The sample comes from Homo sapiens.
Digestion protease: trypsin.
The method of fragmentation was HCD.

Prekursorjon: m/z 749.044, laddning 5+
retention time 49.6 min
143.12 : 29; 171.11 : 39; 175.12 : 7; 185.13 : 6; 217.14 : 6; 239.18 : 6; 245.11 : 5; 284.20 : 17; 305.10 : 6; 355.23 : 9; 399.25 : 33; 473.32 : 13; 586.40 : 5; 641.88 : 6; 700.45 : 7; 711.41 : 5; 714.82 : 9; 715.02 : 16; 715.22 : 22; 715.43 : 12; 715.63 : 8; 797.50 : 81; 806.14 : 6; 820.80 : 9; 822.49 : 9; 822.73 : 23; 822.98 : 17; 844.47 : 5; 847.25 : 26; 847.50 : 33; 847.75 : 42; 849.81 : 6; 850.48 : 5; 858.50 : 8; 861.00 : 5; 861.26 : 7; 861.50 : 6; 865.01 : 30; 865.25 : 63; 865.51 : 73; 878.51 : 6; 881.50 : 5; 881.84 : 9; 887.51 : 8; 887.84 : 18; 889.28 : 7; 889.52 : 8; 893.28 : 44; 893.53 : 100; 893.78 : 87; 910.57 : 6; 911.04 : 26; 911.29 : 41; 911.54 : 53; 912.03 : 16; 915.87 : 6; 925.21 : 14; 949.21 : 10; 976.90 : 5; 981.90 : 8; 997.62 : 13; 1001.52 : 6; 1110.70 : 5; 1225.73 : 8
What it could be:
1. VALAVSLNLRTFLRLQPHSNGKVDLSLPNIGIKR as its M+1 isotope - 85%
Modifications: none
Molecular formula: C168H287N51O45
Backbone bonds with an ion: 12 of 33
Order not shown by the fragments: V1-A2, V5-K22, S26-L27, G31-K33
Explained peaks: a2 (143.12) | b2 (171.11) | y1 (175.12) | b3 (284.20) | b4 (355.23) | y7++ (399.25) | y4 (473.32) | y5 (586.40) | y6 (700.45) | y32^5 (714.82) | y32^5 isotope (715.02) | y32^5 2nd isotope (715.22) | y32^5 3rd isotope (715.43) | y7 (797.50) | b22+++ (806.14) | b27+++ (981.90) | y9 (997.62) | y10 (1110.70) | y11 (1225.73)